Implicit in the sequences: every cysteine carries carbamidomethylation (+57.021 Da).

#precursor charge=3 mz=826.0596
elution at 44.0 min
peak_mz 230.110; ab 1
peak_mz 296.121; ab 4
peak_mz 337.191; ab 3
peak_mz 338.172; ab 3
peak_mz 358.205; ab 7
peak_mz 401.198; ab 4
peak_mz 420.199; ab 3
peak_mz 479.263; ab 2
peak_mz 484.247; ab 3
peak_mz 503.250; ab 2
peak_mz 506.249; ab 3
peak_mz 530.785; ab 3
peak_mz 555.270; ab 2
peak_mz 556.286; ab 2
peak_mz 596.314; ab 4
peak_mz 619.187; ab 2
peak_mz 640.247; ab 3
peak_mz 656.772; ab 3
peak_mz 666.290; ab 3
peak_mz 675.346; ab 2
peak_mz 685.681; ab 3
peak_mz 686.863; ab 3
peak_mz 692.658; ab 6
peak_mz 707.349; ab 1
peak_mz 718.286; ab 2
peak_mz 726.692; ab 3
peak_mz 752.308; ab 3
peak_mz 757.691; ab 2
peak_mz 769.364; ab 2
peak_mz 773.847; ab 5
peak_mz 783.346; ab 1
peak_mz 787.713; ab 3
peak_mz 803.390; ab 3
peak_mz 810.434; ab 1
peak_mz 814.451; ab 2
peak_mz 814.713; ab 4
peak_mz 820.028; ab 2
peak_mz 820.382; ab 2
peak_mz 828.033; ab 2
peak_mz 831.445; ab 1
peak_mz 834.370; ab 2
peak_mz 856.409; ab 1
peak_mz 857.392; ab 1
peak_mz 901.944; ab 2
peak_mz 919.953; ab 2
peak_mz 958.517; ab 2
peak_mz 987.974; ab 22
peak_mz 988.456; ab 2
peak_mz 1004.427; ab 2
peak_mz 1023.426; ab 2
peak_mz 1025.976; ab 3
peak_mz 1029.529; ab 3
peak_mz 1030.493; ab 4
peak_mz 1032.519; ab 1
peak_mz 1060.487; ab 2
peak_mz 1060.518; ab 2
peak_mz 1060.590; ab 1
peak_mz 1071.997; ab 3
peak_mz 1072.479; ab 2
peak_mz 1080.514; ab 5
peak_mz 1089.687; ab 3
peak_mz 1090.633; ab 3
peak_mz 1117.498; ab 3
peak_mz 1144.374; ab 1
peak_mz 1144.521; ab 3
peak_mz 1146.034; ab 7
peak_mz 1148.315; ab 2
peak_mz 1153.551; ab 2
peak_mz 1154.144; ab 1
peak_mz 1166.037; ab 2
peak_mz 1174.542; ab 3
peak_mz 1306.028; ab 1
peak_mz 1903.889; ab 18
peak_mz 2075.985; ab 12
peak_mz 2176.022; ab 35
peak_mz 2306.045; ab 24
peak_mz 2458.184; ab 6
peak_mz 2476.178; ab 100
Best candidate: GLETTATYNHSDQTFTIHTPNK, probability 90%
Calculated monoisotopic mass: 2475.1666 Da
Error: -3.9 ppm
Cleavages seen: 10 of 21
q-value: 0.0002
Neutral mass: 2475.157 Da
Residues the ladder does not order: G1-L2, E3-T4, N9-T14, T16-I17, H18-T19, P20-K22
Annotated peaks:
- 358.205: y3
- 401.198: b4
- 479.263: y8²⁺
- 484.247: b5-H2O
- 555.270: b6-H2O
- 596.314: y5
- 769.364: y20³⁺
- 810.434: y7
- 820.382: y14²⁺
- 901.944: y15²⁺
- 987.974: y17²⁺
- 1080.514: y19-NH3²⁺
- 1144.521: y20-H2O²⁺
- 1153.551: y20²⁺
- 1903.889: y16
- 2075.985: y18
- 2306.045: y20
- 2476.178: parent

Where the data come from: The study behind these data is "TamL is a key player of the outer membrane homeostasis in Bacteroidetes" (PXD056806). Organism(s): Flavobacterium johnsoniae. Recorded for this sample: medium: CYE medium. Cleavage enzyme: trypsin. Instrument used: timsTOF Pro.